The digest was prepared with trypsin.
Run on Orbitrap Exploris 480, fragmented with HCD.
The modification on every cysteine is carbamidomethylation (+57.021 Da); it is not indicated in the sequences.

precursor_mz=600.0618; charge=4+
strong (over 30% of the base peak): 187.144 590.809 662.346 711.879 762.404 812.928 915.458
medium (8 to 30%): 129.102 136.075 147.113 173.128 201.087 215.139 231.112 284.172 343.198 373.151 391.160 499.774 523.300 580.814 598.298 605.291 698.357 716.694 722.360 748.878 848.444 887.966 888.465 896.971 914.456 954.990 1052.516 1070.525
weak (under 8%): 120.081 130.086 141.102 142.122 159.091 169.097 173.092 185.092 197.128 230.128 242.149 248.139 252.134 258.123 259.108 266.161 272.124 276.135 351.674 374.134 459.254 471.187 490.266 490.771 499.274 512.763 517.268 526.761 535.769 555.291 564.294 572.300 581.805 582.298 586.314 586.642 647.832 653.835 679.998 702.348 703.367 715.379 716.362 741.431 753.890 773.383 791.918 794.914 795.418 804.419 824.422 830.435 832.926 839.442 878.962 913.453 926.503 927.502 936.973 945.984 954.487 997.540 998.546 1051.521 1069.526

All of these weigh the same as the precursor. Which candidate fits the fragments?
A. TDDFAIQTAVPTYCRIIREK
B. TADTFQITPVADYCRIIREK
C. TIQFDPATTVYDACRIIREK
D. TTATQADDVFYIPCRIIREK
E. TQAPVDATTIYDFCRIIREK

TIQFDPATTVYDACRIIREK, choice C. b and y ion matches: 1 for A, 4 for B, 16 for C, 1 for D and 2 for E.

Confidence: secure
Fragment annotation:
120.081 Imm-F
129.102 y_1-H2O
130.086 y_1-NH3
136.075 Imm-Y
141.102 int. PA-CO
147.113 y_1
169.097 int. PA
173.092 int. AT
187.144 a_2
197.128 b_2-H2O
215.139 b_2
242.149 int. IQ
248.139 int. QF-CO
276.135 int. QF
343.198 b_3
391.160 int. QFD
490.266 b_4
523.300 y_8++
572.300 y_9-NH3++
580.814 y_9++
605.291 b_5
653.835 y_10-NH3++
662.346 y_10++
702.348 b_6
703.367 y_11-NH3++
711.879 y_11++
753.890 y_12-NH3++
762.404 y_12++
773.383 b_7
804.419 y_13-NH3++
812.928 y_13++
839.442 y_14-H2O++
848.444 y_14++
887.966 y_15-H2O++
888.465 y_15-NH3++
896.971 y_15++
954.487 y_16++
954.990 y_16++ M+1